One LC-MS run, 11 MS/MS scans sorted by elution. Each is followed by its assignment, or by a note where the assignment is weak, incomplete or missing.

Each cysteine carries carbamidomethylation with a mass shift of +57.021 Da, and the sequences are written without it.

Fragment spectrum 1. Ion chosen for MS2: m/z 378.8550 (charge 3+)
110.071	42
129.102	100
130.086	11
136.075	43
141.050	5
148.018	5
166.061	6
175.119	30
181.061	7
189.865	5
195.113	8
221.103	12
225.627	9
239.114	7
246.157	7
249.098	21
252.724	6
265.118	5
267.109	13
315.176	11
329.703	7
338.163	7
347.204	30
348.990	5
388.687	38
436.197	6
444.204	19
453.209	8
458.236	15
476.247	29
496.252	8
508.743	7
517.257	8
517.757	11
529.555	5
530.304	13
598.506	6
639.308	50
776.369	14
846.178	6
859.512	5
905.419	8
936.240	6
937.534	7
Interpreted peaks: y1 = 175.119, y2 = 246.157, y3 = 347.204, y4 = 476.247, y5 = 639.308, y6 = 776.369, y6++ = 388.687, y7 = 905.419, y7++ = 453.209, y8++ = 517.257, b4 = 496.252, y4-H2O = 458.236, y7-H2O++ = 444.204, y8-NH3++ = 508.743, b7-H2O++ = 436.197, int EH-CO = 239.114, int EH-H2O = 249.098, int EH = 267.109, imm(H) = 110.071, imm(Y) = 136.075
Hits:
1) TKEHYETAR - firm

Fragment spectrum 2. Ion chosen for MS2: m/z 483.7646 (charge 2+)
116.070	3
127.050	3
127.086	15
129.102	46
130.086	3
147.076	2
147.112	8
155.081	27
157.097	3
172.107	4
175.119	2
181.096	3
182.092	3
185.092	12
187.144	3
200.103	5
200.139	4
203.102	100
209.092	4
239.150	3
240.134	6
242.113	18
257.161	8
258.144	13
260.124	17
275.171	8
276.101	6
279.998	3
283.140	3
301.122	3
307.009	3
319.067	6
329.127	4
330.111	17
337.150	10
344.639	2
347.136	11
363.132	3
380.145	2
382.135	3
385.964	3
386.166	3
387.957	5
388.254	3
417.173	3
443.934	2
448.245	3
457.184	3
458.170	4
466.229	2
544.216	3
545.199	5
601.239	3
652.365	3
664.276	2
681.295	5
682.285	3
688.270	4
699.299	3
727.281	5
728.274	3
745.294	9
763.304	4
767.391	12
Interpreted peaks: y1 = 147.112, y2 = 275.171, y3 = 388.254, y5 = 652.365, y6 = 767.391, y7++ = 448.245, b2 = 200.139, y1-H2O = 129.102, y1-NH3 = 130.086, y2-H2O = 257.161, y2-NH3 = 258.144
Hits:
1) AKDYTLQK - good

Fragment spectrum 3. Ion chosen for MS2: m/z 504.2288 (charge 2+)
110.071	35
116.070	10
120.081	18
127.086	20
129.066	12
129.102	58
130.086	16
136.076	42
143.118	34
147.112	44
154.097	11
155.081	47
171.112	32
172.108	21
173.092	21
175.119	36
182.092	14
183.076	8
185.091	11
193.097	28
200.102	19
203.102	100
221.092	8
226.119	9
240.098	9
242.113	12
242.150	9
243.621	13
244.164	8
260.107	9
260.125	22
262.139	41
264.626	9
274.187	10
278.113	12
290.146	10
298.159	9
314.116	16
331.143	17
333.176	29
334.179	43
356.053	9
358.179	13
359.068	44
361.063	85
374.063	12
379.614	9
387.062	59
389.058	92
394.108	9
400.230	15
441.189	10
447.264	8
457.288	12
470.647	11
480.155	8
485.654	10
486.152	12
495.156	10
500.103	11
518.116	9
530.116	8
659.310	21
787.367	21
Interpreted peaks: y1 = 175.119, y4 = 400.230, y7 = 659.310, y9 = 787.367, b2 = 221.092, b3 = 278.113, b4-H2O = 331.143, a2 = 193.097, imm(Y) = 136.076
Hits:
1) GYGAGSDAPGR - good

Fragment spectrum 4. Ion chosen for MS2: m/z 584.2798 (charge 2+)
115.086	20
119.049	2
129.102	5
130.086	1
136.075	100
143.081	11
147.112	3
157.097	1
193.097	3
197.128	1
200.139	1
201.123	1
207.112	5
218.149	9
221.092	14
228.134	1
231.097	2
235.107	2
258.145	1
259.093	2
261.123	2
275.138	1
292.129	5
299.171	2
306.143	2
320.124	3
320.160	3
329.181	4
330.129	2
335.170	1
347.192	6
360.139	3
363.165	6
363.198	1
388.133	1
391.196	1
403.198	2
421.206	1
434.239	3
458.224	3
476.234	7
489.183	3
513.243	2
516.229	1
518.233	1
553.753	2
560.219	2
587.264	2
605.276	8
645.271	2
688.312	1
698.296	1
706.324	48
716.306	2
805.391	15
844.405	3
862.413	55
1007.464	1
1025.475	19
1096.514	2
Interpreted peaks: y1 = 147.112, y2 = 218.149, y3 = 347.192, y4 = 476.234, y5 = 605.276, y6 = 706.324, y7 = 805.391, y7++ = 403.198, y8 = 862.413, y9 = 1025.475, y9++ = 513.243, y10 = 1096.514, b2 = 143.081, b3 = 306.143, b4 = 363.165, y1-H2O = 129.102, y1-NH3 = 130.086, y2-H2O = 200.139, y2-NH3 = 201.123, y3-H2O = 329.181, y4-H2O = 458.224, y5-H2O = 587.264, y6-H2O = 688.312, y8-H2O = 844.405, y9-H2O = 1007.464, a2 = 115.086, a4 = 335.170, int GV = 157.097, int YG-CO = 193.097, int AY-CO = 207.112, int YG = 221.092, int TE = 231.097, int AY = 235.107, int GVT = 258.145, int EE = 259.093, int AYG = 292.129, int YGV = 320.160, int EEA = 330.129, int TEE = 360.139, int EEE = 388.133, int AYGV = 391.196, int YGVT = 421.206, int TEEE = 489.183, imm(Y) = 136.075
Hits:
1) AAYGVTEEEAK - firm

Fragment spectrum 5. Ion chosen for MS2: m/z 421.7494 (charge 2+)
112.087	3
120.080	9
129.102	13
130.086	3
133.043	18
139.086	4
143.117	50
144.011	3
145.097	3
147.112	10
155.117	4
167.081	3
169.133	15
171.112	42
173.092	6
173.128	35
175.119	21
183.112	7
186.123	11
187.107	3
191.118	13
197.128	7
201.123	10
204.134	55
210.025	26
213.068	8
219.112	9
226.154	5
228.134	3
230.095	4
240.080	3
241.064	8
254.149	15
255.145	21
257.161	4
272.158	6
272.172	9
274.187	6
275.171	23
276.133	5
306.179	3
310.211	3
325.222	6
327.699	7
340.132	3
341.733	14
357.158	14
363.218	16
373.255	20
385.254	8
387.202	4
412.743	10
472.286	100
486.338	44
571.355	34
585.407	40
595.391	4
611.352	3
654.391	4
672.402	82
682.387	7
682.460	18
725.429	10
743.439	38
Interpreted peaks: y1 = 175.119, y2 = 274.187, y3 = 373.255, y4 = 486.338, y5 = 585.407, y6 = 682.460, y6++ = 341.733, b3 = 357.158, y2-NH3 = 257.161, b2-H2O = 240.080, a1 = 133.043, a2 = 230.095, precursor-H2O++ = 412.743, int PVL = 310.211, imm(R-NH3) = 112.087
Hits:
1) CPVLVVR - fair
2) CPVIVVR - speculative
I/L variants: identical fragment masses.
Another precursor seems to contribute: VATVSLPR [z=2] - b2 = 171.112, b3 = 272.158, y2 = 272.172, y3 = 385.254, y4 = 472.286, y5 = 571.355, y6 = 672.402, y7 = 743.439

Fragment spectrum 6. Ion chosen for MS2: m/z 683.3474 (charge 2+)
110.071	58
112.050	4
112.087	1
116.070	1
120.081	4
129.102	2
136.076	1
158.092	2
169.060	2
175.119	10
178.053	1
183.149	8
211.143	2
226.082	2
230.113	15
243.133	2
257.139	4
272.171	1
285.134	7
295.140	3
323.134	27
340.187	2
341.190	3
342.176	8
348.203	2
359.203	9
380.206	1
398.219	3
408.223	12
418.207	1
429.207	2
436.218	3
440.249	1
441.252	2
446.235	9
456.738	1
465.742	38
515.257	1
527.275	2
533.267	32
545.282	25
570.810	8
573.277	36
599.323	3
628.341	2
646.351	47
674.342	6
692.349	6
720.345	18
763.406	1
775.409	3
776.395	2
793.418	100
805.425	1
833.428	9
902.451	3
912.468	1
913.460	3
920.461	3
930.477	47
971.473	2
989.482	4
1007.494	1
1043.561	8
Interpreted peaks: no assignments
Hits: unassigned

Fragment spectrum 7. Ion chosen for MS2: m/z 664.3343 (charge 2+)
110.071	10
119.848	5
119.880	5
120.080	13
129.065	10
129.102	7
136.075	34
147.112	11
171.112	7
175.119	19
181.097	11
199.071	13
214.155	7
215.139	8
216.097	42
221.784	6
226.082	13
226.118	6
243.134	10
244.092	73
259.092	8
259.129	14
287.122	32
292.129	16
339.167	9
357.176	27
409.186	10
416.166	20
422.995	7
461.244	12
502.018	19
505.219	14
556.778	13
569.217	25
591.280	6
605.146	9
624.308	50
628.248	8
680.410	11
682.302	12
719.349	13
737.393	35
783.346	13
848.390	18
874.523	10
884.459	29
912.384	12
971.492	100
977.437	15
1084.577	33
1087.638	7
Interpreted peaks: y1 = 175.119, y5 = 461.244, y6 = 624.308, y7 = 737.393, y8 = 884.459, y9 = 971.492, y10 = 1084.577, b2 = 244.092, b3 = 357.176, b5 = 591.280, b2-H2O = 226.082, b3-H2O = 339.167, a2 = 216.097, int GA = 129.065, int EI-CO = 215.139, int EI = 243.134, imm(F) = 120.080, imm(Y) = 136.075
Hits:
1) NEISFLYASGAR - firm

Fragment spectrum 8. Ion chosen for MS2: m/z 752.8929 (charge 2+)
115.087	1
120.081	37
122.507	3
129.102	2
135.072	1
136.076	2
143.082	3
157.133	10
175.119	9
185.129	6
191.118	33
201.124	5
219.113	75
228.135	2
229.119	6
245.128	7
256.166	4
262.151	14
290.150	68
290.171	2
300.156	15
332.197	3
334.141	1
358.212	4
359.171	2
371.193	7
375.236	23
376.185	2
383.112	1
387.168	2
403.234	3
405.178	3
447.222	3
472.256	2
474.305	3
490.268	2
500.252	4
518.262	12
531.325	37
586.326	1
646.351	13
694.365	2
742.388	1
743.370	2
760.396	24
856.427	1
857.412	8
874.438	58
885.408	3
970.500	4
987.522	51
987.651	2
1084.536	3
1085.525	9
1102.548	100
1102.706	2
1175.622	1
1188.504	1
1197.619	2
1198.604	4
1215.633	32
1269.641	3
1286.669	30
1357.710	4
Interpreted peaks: y1 = 175.119, y2 = 262.151, y3 = 375.236, y4 = 474.305, y5 = 531.325, y6 = 646.351, y7 = 760.396, y8 = 874.438, y9 = 987.522, y10 = 1102.548, y11 = 1215.633, y12 = 1286.669, y13 = 1357.710, b2 = 219.113, b3 = 290.150, b4 = 403.234, b5 = 518.262, y3-NH3 = 358.212, y7-H2O = 742.388, y7-NH3 = 743.370, y8-H2O = 856.427, y8-NH3 = 857.412, y9-NH3 = 970.500, y10-H2O = 1084.536, y10-NH3 = 1085.525, y11-H2O = 1197.619, y11-NH3 = 1198.604, y12-NH3 = 1269.641, b5-H2O = 500.252, a2 = 191.118, a5 = 490.268, int AA-CO = 115.087, int AA = 143.082, int AL-CO = 157.133, int AL = 185.129, int LS = 201.124, int LN = 228.135, int LD = 229.119, int AAL = 256.166, int ALD = 300.156, int AALD = 371.193, imm(F) = 120.081
Hits:
1) FAALDLNNDGVLSR - firm

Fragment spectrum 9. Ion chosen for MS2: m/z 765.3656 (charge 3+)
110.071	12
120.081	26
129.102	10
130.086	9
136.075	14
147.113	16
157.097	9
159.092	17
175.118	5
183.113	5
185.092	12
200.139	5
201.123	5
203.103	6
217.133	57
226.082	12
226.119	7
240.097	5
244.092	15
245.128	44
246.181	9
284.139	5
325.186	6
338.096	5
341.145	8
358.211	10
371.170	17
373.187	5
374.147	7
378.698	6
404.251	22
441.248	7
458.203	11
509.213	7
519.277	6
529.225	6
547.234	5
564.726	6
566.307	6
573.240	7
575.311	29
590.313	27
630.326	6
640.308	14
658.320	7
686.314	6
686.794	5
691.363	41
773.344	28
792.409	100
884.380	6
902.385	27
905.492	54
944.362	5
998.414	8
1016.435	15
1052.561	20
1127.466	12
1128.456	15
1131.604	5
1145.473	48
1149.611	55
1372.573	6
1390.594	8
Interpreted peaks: y1 = 147.113, y2 = 246.181, y4 = 404.251, y5 = 519.277, y6 = 590.313, y7 = 691.363, y8 = 792.409, y9 = 905.492, y10 = 1052.561, y11 = 1149.611, y11++ = 575.311, b2 = 185.092, b3 = 371.170, b4 = 458.203, b6 = 658.320, b7 = 773.344, b8 = 902.385, b9 = 1016.435, b10 = 1145.473, y1-H2O = 129.102, y1-NH3 = 130.086, y11-H2O = 1131.604, y11-H2O++ = 566.307, b6-H2O = 640.308, b8-H2O = 884.380, b9-H2O = 998.414, b10-H2O = 1127.466, b10-NH3 = 1128.456, b12-NH3 = 1372.573, a2 = 157.097, a6 = 630.326, int SL-H2O = 183.113, int SL = 201.123, int TT = 203.103, int PF-CO = 217.133, int EN-H2O = 226.082, int EN = 244.092, int PF = 245.128, int PW = 284.139, int NEP = 341.145, int PFL = 358.211, int PWSSLD = 686.314, imm(F) = 120.081, imm(W) = 159.092
Hits:
1) SPWSSLDENEPFLTTADSAVK - firm

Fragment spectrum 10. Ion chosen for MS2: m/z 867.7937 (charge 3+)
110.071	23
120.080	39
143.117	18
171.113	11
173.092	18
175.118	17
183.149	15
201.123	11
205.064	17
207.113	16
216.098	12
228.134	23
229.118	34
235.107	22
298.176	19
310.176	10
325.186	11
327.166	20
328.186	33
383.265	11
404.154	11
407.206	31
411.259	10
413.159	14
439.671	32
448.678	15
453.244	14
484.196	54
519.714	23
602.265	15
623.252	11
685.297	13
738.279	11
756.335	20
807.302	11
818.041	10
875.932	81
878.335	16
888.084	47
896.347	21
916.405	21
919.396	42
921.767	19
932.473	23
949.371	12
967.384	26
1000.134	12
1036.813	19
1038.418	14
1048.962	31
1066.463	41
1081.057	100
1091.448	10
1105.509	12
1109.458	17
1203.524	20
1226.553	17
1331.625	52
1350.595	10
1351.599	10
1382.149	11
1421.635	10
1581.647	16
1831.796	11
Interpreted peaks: y1 = 175.118, y15++ = 875.932, y16++ = 932.473, y19++ = 1081.057, b2 = 229.118, b3 = 328.186, b3-H2O = 310.176, a2 = 201.123, int LPS = 298.176, int LPSL = 411.259
Hits:
1) EVVLPSLIPVVPEPELEREDGER - good
Another precursor seems to contribute: M(+15.99)GTSMVDSAAAAVQSFTPINQIHQHLCAFHFYAYDMTR [z=5] - b2 = 205.064, y3 = 407.206, b6 = 623.252, y5 = 685.297, b7 = 738.279, y6 = 756.335, b9 = 896.347, y7 = 919.396, b10 = 967.384, b11 = 1038.418, y8 = 1066.463, b12 = 1109.458, y9 = 1203.524, y10 = 1350.595, y11 = 1421.635, y12 = 1581.647, y14 = 1831.796

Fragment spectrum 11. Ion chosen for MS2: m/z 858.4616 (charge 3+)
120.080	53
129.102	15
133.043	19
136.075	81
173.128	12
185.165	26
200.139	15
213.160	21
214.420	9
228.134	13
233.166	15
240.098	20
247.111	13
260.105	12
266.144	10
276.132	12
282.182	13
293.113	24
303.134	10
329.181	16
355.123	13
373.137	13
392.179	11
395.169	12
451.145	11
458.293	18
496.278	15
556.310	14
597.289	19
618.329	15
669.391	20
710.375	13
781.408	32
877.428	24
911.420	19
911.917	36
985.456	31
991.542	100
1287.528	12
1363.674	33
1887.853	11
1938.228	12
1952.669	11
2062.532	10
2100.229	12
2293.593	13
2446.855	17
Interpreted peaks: y5 = 597.289, y6 = 710.375, y7 = 781.408, y9 = 991.542, y9++ = 496.278, y12 = 1363.674, b2 = 228.134, b3 = 329.181, b5 = 556.310, b6 = 669.391, y1-H2O = 129.102, a2 = 200.139, int PLA = 282.182, int DEQ-H2O = 355.123, int DEQ = 373.137, imm(Y) = 136.075
Hits:
1) INTVQIVDTIIDEQPLAIYATDK - good

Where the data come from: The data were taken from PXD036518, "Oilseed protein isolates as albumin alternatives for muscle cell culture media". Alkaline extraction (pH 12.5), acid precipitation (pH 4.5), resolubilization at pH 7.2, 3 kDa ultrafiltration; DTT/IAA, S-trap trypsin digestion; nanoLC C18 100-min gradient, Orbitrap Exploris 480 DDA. Conditions of this sample: organism: Brassica napus; material: rapeseed protein isolate; extract: alkaline extraction, acid precipitation, soluble at pH 7.2, ultrafiltration 3 kDa. Digested with trypsin. Instrument: Orbitrap Exploris 480; fragmentation: HCD.